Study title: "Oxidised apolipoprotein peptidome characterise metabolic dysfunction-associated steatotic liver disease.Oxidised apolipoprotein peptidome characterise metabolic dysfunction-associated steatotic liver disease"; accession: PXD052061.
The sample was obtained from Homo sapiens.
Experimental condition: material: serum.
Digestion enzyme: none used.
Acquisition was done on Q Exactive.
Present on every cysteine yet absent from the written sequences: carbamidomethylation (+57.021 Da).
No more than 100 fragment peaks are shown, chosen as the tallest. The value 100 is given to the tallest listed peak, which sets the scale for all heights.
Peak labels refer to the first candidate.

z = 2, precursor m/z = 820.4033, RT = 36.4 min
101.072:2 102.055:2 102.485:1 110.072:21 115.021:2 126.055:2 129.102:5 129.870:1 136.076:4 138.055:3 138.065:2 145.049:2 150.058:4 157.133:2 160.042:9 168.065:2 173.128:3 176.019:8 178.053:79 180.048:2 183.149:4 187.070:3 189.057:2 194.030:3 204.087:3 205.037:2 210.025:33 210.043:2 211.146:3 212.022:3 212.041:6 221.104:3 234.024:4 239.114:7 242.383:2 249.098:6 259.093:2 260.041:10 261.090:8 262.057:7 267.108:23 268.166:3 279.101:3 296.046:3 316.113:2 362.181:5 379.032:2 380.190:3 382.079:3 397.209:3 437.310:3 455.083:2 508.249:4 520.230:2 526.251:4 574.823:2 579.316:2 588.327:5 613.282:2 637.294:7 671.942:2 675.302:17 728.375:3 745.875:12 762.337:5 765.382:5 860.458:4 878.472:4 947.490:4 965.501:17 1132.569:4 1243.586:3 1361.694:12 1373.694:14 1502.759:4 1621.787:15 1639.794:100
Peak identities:
150.058  y1 +M
279.101  y2 +E
675.302  y6
762.337  y7 +S
1132.569  y10 +EKL
1373.694  y12 +LQ
1502.759  y13 +E
267.108  b2 +HE
380.190  b3 +L
508.249  b4 +Q
637.294  b5 +E
765.382  b6 +K
878.472  b7 +L
965.501  b8 +S
588.327  b10++ +PL
1361.694  b12 +GE
745.875  b13++ +E
261.090  y2-H2O
1243.586  y11-NH3
249.098  b2-H2O
362.181  b3-H2O
860.458  b7-H2O
947.490  b8-H2O
579.316  b10-H2O++
239.114  a2
1639.794  precursor
268.166  PLG internal
316.113  GEE internal
397.209  PLGE internal
526.251  PLGEE internal
101.072  Imm-Q
102.055  Imm-E
110.072  Imm-H
Interpretation: HELQEKLSPLGEEM, 99%
Modifications: none; Formula: C70H114N18O25S; Mass error: -0.2 ppm; Protein match: Apolipoprotein A-I (APOA1, P02647); Taxon: Homo sapiens; Measured neutral mass: 1638.792 Da; Residues whose order the peaks leave open: P9-L10, G11-E12